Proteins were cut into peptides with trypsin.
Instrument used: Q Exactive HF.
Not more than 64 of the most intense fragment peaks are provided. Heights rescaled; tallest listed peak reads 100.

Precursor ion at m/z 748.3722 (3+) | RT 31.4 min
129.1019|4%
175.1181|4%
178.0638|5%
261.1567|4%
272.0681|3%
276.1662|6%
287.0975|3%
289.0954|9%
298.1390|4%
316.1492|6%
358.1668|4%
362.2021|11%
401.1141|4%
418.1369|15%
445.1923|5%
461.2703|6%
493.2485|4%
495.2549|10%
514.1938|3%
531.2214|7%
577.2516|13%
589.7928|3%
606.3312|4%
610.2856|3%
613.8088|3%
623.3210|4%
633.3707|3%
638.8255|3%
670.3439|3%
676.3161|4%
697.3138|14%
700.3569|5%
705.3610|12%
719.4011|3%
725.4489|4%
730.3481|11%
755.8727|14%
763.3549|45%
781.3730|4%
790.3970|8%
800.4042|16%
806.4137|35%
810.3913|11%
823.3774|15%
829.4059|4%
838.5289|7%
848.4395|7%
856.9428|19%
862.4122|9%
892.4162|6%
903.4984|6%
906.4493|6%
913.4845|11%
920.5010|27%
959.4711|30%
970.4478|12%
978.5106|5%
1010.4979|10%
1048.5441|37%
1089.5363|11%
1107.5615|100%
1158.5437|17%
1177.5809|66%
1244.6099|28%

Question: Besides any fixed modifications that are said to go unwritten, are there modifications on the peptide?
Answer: Reportable modification: yes; carbamidomethylation on C1.

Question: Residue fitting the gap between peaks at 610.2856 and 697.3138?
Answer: With a residue mass of 87.0320, serine (S) matches the gap of 87.0282.

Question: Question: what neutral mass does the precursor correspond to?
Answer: Evaluating 3 × (m/z − 1.00728) gives 2242.095 Da.

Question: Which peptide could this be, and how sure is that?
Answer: C[+57.0215]QELLAQGVHPTVISDSFNK
Confidence: almost certain
Other possibilities: none

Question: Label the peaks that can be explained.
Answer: 1107.5615 is y10; 1244.6099 is y11; 856.9428 is y16^2; 800.4042 is y15^2; 418.1369 is b3; 755.8727 is y14-H2O^2; 697.3138 is y6; 913.4845 is y17^2; 1089.5363 is y10-H2O; 810.3913 is y7; 495.2549 is y4; 1010.4979 is y9; 289.0954 is b2; 531.2214 is b4; 848.4395 is y16-NH3^2; 316.1492 is internal ISD; 261.1567 is y2; 129.1019 is y1-H2O; 401.1141 is b3-NH3; 298.1390 is internal ISD-H2O; 610.2856 is y5; 272.0681 is b2-NH3; 514.1938 is b4-NH3; 613.8088 is y11-H2O^2